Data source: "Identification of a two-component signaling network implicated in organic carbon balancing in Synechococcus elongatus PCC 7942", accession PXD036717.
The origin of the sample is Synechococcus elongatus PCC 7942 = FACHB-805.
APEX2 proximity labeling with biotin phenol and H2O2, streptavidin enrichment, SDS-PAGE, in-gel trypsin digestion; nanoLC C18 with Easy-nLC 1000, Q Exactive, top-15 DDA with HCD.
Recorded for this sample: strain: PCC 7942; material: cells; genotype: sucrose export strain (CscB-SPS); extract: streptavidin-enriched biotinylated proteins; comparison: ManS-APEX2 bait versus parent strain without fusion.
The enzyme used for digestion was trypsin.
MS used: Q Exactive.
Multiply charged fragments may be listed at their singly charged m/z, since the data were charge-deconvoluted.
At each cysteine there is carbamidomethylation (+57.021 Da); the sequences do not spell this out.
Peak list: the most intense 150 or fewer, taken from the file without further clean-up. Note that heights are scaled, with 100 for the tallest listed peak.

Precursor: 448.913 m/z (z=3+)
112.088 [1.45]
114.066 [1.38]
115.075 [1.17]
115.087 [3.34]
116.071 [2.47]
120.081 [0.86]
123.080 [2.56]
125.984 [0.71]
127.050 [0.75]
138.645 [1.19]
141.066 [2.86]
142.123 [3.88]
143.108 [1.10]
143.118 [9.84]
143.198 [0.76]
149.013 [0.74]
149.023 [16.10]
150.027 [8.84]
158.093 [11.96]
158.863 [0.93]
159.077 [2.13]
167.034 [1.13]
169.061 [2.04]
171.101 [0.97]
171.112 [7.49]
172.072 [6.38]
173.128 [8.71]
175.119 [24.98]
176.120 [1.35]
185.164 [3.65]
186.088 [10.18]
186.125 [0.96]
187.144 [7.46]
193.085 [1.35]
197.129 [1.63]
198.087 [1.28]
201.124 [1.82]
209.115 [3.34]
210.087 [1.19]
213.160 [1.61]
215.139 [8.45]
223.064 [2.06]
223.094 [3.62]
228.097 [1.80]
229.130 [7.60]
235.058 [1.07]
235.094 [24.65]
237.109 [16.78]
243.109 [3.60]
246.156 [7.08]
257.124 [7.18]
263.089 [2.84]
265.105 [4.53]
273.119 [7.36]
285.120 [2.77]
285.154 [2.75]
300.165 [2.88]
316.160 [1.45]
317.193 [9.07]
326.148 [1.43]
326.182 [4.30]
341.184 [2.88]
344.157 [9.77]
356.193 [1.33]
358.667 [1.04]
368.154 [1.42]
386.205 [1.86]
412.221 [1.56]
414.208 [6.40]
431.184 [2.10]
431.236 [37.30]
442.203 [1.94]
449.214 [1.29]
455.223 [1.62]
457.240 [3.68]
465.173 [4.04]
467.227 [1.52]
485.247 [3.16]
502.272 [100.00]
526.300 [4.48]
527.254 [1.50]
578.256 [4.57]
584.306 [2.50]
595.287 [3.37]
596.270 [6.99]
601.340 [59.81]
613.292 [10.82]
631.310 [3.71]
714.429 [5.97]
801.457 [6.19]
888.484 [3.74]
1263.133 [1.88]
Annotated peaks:
- 175.119: y1
- 246.156: y2
- 317.193: y3
- 431.236: y4
- 502.272: y5
- 601.340: y6
- 714.429: y7
- 801.457: y8
- 888.484: y9
- 215.139: b2
- 386.205: b4
- 457.240: b5
- 631.310: b7
- 158.093: y1-NH3
- 229.130: y2-NH3
- 300.165: y3-NH3
- 414.208: y4-NH3
- 485.247: y5-NH3
- 197.129: b2-H2O
- 613.292: b7-H2O
- 187.144: a2
- 141.066: internal-TG-H2O
- 143.118: internal-VA-CO
- 159.077: internal-TG
- 171.112: internal-VA
- 172.072: internal-GN
- 173.128: internal-SI-CO
- 185.164: internal-IV-CO
- 186.088: internal-NA
- 201.124: internal-SI
- 213.160: internal-IV
- 243.109: internal-GNA
- 257.124: internal-ANA
- 273.119: internal-TGN
- 285.154: internal-VAN
- 344.157: internal-TGNA
- 356.193: internal-VANA
- 112.088: Imm-R-NH3
- 176.120: y1 M+1
Best hit: ITGNASSIVANAAR (secure)
Calculated monoisotopic mass: 1343.7157 Da
Intensity explained: 71%
Cleavages seen: 11 of 13
Residues the ladder does not order: I1-T2, G3-N4